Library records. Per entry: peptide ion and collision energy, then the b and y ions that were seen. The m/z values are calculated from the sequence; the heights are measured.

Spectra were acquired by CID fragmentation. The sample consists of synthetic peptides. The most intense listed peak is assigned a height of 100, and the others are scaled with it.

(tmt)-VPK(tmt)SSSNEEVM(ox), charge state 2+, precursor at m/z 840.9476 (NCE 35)
329.239 17 b_1
579.848 4 b_7 2+
644.369 17 b_8 2+
676.832 4 y_10 2+
708.890 96 b_9 2+
758.425 100 b_10 2+
1352.656 25 y_10

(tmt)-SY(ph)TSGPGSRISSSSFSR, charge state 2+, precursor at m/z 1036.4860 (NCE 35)
317.202 11 b_1
409.219 16 y_3
435.719 2 y_8 2+
496.251 35 y_4
513.770 4 y_9 2+
557.286 5 y_10 2+
560.232 8 b_2
583.283 32 y_5
601.774 8 b_9 2+
634.323 21 y_12 2+
658.316 5 b_10 2+
661.280 23 b_3
662.834 14 y_13 2+
670.315 52 y_6
701.832 1 b_11 2+
706.350 17 y_14 2+
745.348 1 b_12 2+
748.312 29 b_4
757.348 100 y_7
788.864 8 b_13 2+
805.333 33 b_5
832.380 4 b_14 2+
870.432 77 y_8
878.389 33 y_16 2+
902.386 14 b_6
905.914 19 b_15 2+
949.430 74 b_16 2+
959.407 57 b_7
1046.439 1 b_8
1113.565 21 y_10
1170.586 6 y_11
1202.540 38 b_9
1267.639 51 y_12
1315.625 48 b_10
1324.660 54 y_13
1402.656 5 b_11
1411.692 46 y_14
1489.689 3 b_12
1512.740 19 y_15
1576.721 4 b_13
1663.753 2 b_14
1755.770 8 y_16
1810.821 11 b_15
1897.853 10 b_16

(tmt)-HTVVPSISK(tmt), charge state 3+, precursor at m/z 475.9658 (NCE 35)
284.176 4 b_3 2+
288.700 1 y_3 2+
333.710 19 b_4 2+
376.276 13 y_1
380.742 100 y_5 2+
382.237 6 b_5 2+
425.753 6 b_6 2+
430.276 13 y_6 2+
463.308 25 y_2
468.277 4 b_2
482.295 1 b_7 2+
525.811 6 b_8 2+
567.345 11 b_3
576.392 5 y_3
663.424 3 y_4
666.414 55 b_4
760.477 9 y_5

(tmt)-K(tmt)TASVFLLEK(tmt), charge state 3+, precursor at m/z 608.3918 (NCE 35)
294.218 2 b_1 2+
344.742 5 b_2 2+
366.247 5 y_4 2+
376.276 35 y_1
380.260 10 b_3 2+
423.776 30 b_4 2+
439.781 1 y_5 2+
473.310 37 b_5 2+
489.315 4 y_6 2+
505.318 41 y_2
532.831 18 y_7 2+
546.845 100 b_6 2+
568.350 2 y_8 2+
587.428 44 b_1
603.387 4 b_7 2+
618.402 35 y_3
618.874 11 y_9 2+
659.929 30 b_8 2+
688.476 1 b_2
724.450 24 b_9 2+
731.486 22 y_4
759.513 2 b_3
846.545 2 b_4
878.555 16 y_5
945.613 5 b_5
977.623 3 y_6
1064.655 4 y_7
1092.682 3 b_6
1205.766 2 b_7

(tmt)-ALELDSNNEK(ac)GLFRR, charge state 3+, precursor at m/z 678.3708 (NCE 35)
301.207 2 b_1
409.753 8 y_6 2+
414.291 3 b_2
474.275 2 y_7 2+
531.296 2 y_8 2+
543.334 9 b_3
588.318 2 y_9 2+
631.834 100 y_10 2+
648.394 1 y_5
656.418 4 b_4
745.889 8 y_12 2+
771.445 35 b_5
810.410 2 y_13 2+
858.477 2 b_6
866.952 5 y_14 2+
929.997 13 b_14 2+
972.520 2 b_7
1086.563 1 b_8
1215.605 3 b_9

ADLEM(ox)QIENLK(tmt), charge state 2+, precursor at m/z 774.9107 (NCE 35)
300.155 3 b_3
376.276 85 y_1
429.198 3 b_4
487.298 14 y_6 2+
489.360 9 y_2
560.815 100 y_7 2+
576.233 3 b_5
603.403 76 y_3
625.337 4 y_8 2+
681.879 88 y_9 2+
704.292 24 b_6
732.445 50 y_4
739.392 9 y_10 2+
817.376 18 b_7
845.529 18 y_5
946.419 6 b_8
973.588 10 y_6
1060.462 8 b_9
1173.546 45 b_10
1249.666 9 y_8

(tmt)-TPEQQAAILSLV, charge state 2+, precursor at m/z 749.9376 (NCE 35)
431.286 20 y_4
544.370 20 y_5
615.408 100 y_6
685.372 40 b_4
686.445 80 y_7
813.430 20 b_5
955.505 60 b_7
1068.589 80 b_8
1168.657 20 y_11
1181.673 20 b_9

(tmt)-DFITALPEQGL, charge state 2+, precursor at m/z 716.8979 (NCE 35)
317.182 2 y_3
543.277 78 y_5
605.350 4 b_3
656.361 9 y_6
706.397 2 b_4
777.434 12 b_5
828.446 4 y_8
890.518 100 b_6
1116.614 2 b_8